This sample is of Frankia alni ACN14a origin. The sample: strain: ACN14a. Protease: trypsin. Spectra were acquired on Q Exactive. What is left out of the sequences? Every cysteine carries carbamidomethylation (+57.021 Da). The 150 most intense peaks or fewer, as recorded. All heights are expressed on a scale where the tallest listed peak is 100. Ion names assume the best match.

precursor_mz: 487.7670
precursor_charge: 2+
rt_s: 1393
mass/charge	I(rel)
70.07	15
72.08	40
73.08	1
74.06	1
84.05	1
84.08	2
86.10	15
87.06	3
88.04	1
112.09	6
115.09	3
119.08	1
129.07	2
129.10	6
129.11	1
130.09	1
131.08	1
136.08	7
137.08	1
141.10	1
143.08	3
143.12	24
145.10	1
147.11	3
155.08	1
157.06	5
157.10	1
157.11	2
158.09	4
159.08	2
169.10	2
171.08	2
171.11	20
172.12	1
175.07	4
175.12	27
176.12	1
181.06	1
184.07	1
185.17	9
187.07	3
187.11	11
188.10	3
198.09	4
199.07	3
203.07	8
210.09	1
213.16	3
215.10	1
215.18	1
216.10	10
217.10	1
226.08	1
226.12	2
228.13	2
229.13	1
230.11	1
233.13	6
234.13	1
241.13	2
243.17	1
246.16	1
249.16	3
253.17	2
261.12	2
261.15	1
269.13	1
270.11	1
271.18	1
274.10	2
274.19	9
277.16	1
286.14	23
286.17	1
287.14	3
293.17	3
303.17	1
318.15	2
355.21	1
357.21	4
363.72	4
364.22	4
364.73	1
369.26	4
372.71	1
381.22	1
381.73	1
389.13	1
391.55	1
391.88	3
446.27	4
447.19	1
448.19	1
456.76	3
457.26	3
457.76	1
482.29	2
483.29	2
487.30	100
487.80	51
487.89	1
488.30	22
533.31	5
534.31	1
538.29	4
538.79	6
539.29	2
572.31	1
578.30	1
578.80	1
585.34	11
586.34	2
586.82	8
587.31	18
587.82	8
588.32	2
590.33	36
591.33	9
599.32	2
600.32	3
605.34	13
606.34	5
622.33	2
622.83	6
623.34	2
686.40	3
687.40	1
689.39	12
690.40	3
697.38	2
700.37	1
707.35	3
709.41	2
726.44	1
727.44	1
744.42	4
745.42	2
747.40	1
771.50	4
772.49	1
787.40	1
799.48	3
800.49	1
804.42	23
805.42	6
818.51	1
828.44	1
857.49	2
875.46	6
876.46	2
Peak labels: imm(V) 72.08, imm(V) isotope 73.08, imm(L/I) 86.10, imm(D) 88.04, imm(R-17) 112.09, int. VG-28 129.10, imm(R) 129.11, a2 143.12, int. SS-18 157.06, int. VG 157.10, y1-18 157.11, y1-17 158.09, int. AD-28 159.08, b2 171.11, b2 isotope 172.12, int. SS 175.07, y1 175.12, y1 isotope 176.12, int. AD 187.07, int. DV-28 187.11, int. DV 215.10, y2-17 229.13, y2 246.16, b3 286.14, b3 isotope 287.14, y4 446.27, y5 533.31, y5 isotope 534.31, y6 590.33, y6 isotope 591.33, y7 689.39, y8-17 787.40, y8 804.42, y8 isotope 805.42, y9 875.46, y9 isotope 876.46
Candidate: VADVGSSIAR
How sure: 99%
PTMs: none; Chemical formula: C40H71N13O15; Calculated monoisotopic mass: 973.5193 Da; Explained intensity: 39%; Cleavages seen: 8 of 9; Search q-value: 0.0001; Species: Frankia alni